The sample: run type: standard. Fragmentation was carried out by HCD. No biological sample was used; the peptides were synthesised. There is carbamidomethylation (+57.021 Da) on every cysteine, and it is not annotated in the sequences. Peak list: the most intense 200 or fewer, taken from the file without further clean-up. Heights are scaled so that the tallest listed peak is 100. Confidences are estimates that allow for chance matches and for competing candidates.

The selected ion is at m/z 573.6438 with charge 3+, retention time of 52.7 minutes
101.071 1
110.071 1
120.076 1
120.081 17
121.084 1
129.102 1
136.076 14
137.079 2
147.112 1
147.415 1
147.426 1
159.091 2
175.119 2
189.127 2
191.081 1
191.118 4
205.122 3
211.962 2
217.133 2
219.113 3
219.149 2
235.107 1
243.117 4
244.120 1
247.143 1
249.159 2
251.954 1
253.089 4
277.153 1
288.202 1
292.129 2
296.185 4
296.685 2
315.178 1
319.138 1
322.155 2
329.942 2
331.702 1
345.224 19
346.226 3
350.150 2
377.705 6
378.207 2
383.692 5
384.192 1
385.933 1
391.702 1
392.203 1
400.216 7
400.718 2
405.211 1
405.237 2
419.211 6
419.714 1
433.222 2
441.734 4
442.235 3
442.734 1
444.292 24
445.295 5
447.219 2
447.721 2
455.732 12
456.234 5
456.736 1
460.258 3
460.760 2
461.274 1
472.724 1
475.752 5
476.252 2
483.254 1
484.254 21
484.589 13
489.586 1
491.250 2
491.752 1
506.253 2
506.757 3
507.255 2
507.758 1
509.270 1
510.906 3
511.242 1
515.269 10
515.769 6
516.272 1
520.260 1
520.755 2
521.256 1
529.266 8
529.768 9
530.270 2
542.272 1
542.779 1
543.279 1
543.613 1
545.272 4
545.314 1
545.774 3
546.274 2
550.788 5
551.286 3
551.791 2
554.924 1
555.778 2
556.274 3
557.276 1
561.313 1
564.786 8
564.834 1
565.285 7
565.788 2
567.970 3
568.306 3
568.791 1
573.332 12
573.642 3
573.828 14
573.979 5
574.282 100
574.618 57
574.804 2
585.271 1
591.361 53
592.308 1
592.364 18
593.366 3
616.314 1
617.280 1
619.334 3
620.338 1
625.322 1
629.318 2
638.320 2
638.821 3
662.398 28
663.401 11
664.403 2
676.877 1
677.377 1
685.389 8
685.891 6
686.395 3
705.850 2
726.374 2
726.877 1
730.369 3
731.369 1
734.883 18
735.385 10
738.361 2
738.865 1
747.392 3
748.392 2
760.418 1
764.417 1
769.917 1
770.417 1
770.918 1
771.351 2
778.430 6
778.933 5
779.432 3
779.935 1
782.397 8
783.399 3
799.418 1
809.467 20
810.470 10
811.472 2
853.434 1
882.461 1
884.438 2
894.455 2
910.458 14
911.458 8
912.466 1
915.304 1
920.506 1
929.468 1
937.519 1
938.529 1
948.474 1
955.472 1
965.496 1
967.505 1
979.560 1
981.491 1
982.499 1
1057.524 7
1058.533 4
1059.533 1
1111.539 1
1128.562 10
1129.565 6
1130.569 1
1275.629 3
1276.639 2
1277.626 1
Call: YWRLYQFAFVGLR
Match probability: 99%
PTMs: none; Monoisotopic mass: 1717.9093 Da; Cleavages seen: 12 of 12; Precursor neutral mass: 1717.910 Da
Fragment annotation:
m/z 591.361: y_5
m/z 662.398: y_6
m/z 444.292: y_4
m/z 809.467: y_7
m/z 345.224: y_3
m/z 592.364: y_5 M+1
m/z 120.081: immonium F
m/z 910.458: b_6
m/z 136.076: immonium Y
m/z 455.732: b_6^2
m/z 663.401: y_6 M+1
m/z 810.470: y_7 M+1
m/z 1128.562: b_8
m/z 529.768: b_7^2 M+1
m/z 911.458: b_6 M+1
m/z 529.266: b_7^2
m/z 564.786: b_8^2
m/z 782.397: b_5
m/z 685.389: y_11^2
m/z 565.285: b_8^2 M+1
m/z 1057.524: b_7
m/z 685.891: y_11^2 M+1
m/z 1129.565: b_8 M+1
m/z 778.430: y_12^2
m/z 445.295: y_4 M+1
m/z 573.979: precursor^3 M+1
m/z 456.234: b_6^2 M+1
m/z 778.933: y_12^2 M+1
m/z 296.185: y_5^2
m/z 1058.533: b_7 M+1
m/z 191.118: int FA-28
m/z 573.642: precursor^3
m/z 686.395: y_11^2 M+2
m/z 779.432: y_12^2 M+2
m/z 638.821: b_9^2 M+1
m/z 568.306: precursor-17^3 M+1
m/z 346.226: y_3 M+1
m/z 219.113: int FA
m/z 556.274: b_8-17^2
m/z 567.970: precursor-17^3
m/z 619.334: b_4
m/z 783.399: b_5 M+1
m/z 1275.629: b_9
m/z 593.366: y_5 M+2
m/z 447.721: b_6-17^2 M+1
m/z 506.253: b_3
m/z 249.159: int LY-28
m/z 296.685: y_5^2 M+1
m/z 159.091: immonium W
m/z 664.403: y_6 M+2
m/z 811.472: y_7 M+2
m/z 565.788: b_8^2 M+2
m/z 447.219: b_6-17^2
m/z 175.119: y_1
m/z 405.237: y_7^2
m/z 629.318: b_9-18^2
m/z 638.320: b_9^2
m/z 322.155: a_2
m/z 219.149: int FV-28
m/z 350.150: b_2
m/z 1276.639: b_9 M+1
m/z 520.755: b_7-17^2
m/z 530.270: b_7^2 M+2
m/z 137.079: immonium Y M+1
m/z 292.129: int YQ
m/z 555.778: b_8-18^2
m/z 920.506: y_8-17
m/z 331.702: y_6^2
m/z 770.417: y_12-17^2 M+1
m/z 1130.569: b_8 M+2
m/z 101.071: immonium Q
m/z 456.736: b_6^2 M+2
m/z 937.519: y_8
m/z 769.917: y_12-17^2
m/z 277.153: int LY
m/z 912.466: b_6 M+2
m/z 676.877: y_11-17^2
m/z 1111.539: b_8-17
m/z 938.529: y_8 M+1
m/z 121.084: immonium F M+1
m/z 1059.533: b_7 M+2
m/z 770.918: y_12-17^2 M+2
m/z 247.143: int FV
m/z 561.313: int RLYQ
m/z 677.377: y_11-17^2 M+1
m/z 521.256: b_7-17^2 M+1
m/z 520.260: b_7-18^2
m/z 405.211: int LYQ
m/z 391.702: b_5^2
m/z 882.461: a_6
m/z 779.935: y_12^2 M+3
m/z 288.202: y_2
m/z 620.338: b_4 M+1